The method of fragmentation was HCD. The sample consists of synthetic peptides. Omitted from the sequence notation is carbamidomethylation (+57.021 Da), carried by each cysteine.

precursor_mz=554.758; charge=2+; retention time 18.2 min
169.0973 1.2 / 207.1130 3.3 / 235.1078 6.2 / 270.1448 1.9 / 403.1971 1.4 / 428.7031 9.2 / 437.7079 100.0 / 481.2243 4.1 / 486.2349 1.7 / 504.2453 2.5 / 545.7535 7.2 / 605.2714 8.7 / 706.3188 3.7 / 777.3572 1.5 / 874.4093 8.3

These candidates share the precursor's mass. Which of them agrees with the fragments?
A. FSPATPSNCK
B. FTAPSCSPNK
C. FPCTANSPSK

A fits best. Matched b and y ions stand at 9 for A, 3 for B and 1 for C.

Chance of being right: 99%
What each peak is: internal PA = 169.0973, a2+ = 207.1130, b2+ = 235.1078, internal PAT = 270.1448, b4+ = 403.1971, y8-H2O++ = 428.7031, y8++ = 437.7079, y9++ = 481.2243, b5-H2O+ = 486.2349, b5+ = 504.2453, prec-H2O++ = 545.7535, y5+ = 605.2714, y6+ = 706.3188, y7+ = 777.3572, y8+ = 874.4093